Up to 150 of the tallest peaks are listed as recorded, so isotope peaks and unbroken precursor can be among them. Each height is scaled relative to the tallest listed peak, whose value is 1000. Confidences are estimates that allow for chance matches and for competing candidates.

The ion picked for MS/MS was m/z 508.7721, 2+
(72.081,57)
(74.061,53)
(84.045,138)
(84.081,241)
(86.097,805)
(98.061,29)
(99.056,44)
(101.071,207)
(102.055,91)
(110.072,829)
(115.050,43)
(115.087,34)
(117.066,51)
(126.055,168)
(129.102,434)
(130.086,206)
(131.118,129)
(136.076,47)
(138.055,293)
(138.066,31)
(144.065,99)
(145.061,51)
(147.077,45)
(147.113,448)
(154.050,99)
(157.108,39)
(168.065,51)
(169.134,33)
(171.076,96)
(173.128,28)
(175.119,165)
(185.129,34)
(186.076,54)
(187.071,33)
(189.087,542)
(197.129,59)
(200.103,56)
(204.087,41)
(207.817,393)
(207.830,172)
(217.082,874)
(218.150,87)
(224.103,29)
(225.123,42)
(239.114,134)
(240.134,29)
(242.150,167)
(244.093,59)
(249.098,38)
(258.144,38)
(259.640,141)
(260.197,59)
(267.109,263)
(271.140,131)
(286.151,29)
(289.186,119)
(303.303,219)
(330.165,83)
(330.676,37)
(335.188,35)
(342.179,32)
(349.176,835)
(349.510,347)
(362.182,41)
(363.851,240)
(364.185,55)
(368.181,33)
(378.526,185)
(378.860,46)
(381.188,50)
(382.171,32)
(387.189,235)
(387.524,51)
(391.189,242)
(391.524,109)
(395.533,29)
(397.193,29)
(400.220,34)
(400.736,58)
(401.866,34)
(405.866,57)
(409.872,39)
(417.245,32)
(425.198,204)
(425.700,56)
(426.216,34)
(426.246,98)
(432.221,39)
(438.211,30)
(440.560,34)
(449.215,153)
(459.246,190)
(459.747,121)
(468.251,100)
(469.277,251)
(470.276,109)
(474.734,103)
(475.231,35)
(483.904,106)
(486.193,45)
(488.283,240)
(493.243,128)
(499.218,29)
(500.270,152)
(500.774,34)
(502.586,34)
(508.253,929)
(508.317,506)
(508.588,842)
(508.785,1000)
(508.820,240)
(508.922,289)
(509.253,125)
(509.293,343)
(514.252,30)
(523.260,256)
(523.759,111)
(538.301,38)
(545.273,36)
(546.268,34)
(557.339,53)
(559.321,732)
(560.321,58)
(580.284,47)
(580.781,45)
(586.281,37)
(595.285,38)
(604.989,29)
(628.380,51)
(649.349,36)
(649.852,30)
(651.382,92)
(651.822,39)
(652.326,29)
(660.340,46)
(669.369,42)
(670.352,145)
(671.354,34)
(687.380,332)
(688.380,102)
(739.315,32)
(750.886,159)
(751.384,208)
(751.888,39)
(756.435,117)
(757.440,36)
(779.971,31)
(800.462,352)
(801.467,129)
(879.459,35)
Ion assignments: y1 (147.113) | y2 (218.150) | y3 (289.186) | y4 (417.245) | y5 (488.283) | y6 (559.321) | y7 (687.380) | y8 (800.462) | y8^2 (400.736) | b2 (217.082) | b3 (330.165) | y1-H2O (129.102) | y1-NH3 (130.086) | y4-NH3 (400.220) | y7-NH3 (670.352) | a2 (189.087) | internal-QAA (271.140) | internal-AAQA (342.179) | imm(E-H2O) (84.045) | imm(K-NH3) (84.081) | imm(L/I) (86.097) | imm(Q) (101.071) | imm(E) (102.055) | y6 13C (560.321) | y7-NH3 13C (671.354) | y7 13C (688.380) | y8 13C (801.467)
Best match: SELQAAQAAK
Assignment confidence: 99%
Mods: none
Formula: C42H73N13O16
Precursor mass error: -0.2 ppm
Explained intensity: 30%
Bond coverage: 8 of 9
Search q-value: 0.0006
Protein match: Pericentrin (Pcnt, P48725)
Protein positions: 1515-1524
Order not fixed by the main ion series: S1-E2

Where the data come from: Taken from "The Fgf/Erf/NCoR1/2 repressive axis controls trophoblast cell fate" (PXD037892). The sample is from Mus musculus. Sample conditions: strain: TSGFP trophoblast stem cell line; material: trophoblast stem cells; genotype: Tbl1x-3xFlag overexpression; treatment: PD0325901; dose: 3 µM; extract: anti-FLAG co-immunoprecipitation of nuclear extract, on-bead digest; method: Q Exactive HF. Protease for the digest: trypsin. Dissociation method: HCD.